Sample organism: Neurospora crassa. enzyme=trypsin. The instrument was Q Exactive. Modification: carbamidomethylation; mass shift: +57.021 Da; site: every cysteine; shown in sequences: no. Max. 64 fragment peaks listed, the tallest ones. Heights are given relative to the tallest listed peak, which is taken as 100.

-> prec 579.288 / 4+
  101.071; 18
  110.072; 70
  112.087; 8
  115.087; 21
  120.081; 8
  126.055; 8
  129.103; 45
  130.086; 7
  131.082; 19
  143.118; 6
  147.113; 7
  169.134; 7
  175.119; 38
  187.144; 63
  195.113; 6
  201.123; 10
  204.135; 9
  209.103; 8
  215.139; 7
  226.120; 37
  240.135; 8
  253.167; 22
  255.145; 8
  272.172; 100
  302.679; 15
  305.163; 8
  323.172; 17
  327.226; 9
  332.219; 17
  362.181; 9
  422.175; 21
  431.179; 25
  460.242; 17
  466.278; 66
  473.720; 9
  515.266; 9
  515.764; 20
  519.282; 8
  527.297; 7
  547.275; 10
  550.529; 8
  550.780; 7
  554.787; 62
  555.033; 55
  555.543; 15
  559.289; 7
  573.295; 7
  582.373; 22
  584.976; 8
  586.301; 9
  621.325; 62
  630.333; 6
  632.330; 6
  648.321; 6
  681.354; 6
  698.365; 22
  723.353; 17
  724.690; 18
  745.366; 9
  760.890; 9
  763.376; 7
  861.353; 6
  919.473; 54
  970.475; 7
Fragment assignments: 175.119 = y1 +R | 272.172 = y2 +P | 586.301 = y5 +NAE | 723.353 = y6 +H | 362.181 = y6++ | 919.473 = y8 +PV | 460.242 = y8++ | 621.325 = y11++ +PPQ | 861.353 = b7 | 431.179 = b7++ | 255.145 = y2-NH3 | 515.266 = y9-H2O++ | 240.135 = b2-H2O | 763.376 = b7-H3PO4 | 422.175 = b7-H2O++ | 195.113 = int. PP | 226.120 = int. PQ | 323.172 = int. PPQ | 101.071 = immonium Q | 110.072 = immonium H | 112.087 = immonium R-NH3
ID: EKHS[Phospho]LADIVPPQPVHNAEPR, probability 0.90
Modified residues: phosphorylation on S4
Calculated monoisotopic mass: 2313.1267 Da
Intensity explained: 44%
Protein's organism: Neurospora crassa